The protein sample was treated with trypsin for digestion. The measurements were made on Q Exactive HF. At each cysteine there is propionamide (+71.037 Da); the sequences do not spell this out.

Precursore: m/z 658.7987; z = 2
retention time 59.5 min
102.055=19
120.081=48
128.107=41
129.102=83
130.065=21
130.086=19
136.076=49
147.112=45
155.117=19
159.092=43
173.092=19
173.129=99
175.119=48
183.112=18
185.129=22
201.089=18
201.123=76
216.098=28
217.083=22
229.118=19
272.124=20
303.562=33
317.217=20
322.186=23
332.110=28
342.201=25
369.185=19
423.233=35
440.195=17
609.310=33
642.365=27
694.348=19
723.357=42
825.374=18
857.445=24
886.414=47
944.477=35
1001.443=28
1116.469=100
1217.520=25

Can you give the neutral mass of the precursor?
1315.583 Da. Working: subtract the proton mass 1.00728 from the m/z, then multiply by 2.

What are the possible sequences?
VTDDYNWTFR 99%

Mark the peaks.
120.08: immonium F, 136.08: immonium Y, 159.09: immonium W, 173.13: a2, 175.12: y1, 183.11: b2-H2O, 201.12: b2, 217.08: int(TD), 322.19: y2, 332.11: int(TDD), 423.23: y3, 609.31: y4, 723.36: y5, 886.41: y6, 1001.44: y7, 1116.47: y8, 1217.52: y9

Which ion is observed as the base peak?
The ion at m/z 1116.469 is y8, corresponding to the last 8 residues (DDYNWTFR), charge 1+.

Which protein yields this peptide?
Serine palmitoyltransferase long chain base subunit 3 (SPTLC3, A0ABI0NZP2), residues 141 to 150.